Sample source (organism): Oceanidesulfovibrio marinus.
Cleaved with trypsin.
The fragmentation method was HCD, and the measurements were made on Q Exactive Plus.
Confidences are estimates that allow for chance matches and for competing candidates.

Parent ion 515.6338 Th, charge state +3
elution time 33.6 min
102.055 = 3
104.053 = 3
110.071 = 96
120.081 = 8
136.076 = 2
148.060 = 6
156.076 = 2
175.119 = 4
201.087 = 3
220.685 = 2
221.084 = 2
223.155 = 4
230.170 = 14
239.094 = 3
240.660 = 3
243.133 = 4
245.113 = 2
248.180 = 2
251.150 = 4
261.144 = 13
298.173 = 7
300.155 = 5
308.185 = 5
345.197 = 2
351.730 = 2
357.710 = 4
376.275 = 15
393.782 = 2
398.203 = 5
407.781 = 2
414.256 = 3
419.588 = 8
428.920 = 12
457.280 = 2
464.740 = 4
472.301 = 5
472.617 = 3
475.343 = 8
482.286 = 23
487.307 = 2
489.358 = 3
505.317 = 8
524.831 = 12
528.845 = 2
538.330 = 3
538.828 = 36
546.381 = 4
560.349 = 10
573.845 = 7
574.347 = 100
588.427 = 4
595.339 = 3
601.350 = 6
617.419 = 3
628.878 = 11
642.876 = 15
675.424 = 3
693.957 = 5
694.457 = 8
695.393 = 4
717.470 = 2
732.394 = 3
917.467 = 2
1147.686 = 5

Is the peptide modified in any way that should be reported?
Yep: a TMT 6/10/11-plex tag on the N-terminus and a TMT 6/10/11-plex tag on K2.

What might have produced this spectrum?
{"[TMT6plex]-DK[TMT6plex]FNLAHIE": "99%"}

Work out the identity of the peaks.
* 574.347 = b6 2+
* 110.071 = imm. H
* 538.828 = b5 2+
* 482.286 = b4 2+
* 642.876 = b7 2+
* 230.170 = intact tag
* 261.144 = y2
* 120.081 = imm. F
* 148.060 = y1
* 398.203 = y3
* 1147.686 = b6
* 243.133 = y2-H2O
* 223.155 = internal HI-CO
* 251.150 = internal HI
* 102.055 = imm. E
* 345.197 = b1
* 351.730 = b2 2+

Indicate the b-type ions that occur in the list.
b1, b2, b4, b5, b6 and b7.

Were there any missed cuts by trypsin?
The enzyme failed to cut after K2, giving a count of 1.

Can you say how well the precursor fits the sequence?
Compared with the calculated m/z (515.6328), the error amounts to +2.0 ppm.

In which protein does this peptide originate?
Adenylate kinase (adk, A0A6P1ZIH6), residues 22 to 30.